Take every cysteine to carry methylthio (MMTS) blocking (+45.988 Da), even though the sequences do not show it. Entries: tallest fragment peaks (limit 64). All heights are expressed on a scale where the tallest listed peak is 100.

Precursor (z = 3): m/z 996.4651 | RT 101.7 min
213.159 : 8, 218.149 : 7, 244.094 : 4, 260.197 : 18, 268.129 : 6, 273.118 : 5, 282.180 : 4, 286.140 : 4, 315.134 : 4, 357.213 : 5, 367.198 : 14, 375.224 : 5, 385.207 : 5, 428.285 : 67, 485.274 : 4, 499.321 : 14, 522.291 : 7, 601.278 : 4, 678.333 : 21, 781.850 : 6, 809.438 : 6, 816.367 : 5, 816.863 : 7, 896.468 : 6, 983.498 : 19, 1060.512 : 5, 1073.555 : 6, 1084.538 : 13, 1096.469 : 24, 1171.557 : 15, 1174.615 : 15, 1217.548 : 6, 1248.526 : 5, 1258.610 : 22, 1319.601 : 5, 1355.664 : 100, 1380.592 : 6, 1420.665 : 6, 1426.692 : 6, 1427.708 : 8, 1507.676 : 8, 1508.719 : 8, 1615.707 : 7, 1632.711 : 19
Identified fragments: [(244.094, "internal EN"), (260.197, "y2"), (268.129, "b3-H2O"), (286.140, "b3"), (357.213, "y3-H2O"), (367.198, "b4-H2O"), (375.224, "y3"), (385.207, "b4"), (522.291, "y4"), (601.278, "b6"), (678.333, "y13²⁺"), (809.438, "y7"), (816.863, "b15²⁺"), (896.468, "y8"), (983.498, "y9"), (1060.512, "b10"), (1084.538, "y10"), (1171.557, "b11-H2O"), (1258.610, "y12"), (1355.664, "y13"), (1426.692, "y14"), (1615.707, "b15-NH3"), (1632.711, "b15")]
Peptide matches: {"TPSVSETKTEEEENAPSSTSSSSIFDIK": "99%"}
Modifications: none
Elemental formula: C124H199N31O54
Calculated mass: 2986.3779 Da
Neutral mass: 2986.373 Da

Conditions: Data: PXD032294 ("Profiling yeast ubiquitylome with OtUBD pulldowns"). Source organism: Saccharomyces cerevisiae. Recorded for this sample: material: whole cell lysate, affinity pulldown eluate; medium: YPD; time: mid-exponential phase. Cleavage enzyme: trypsin. For these measurements the instrument was Q Exactive.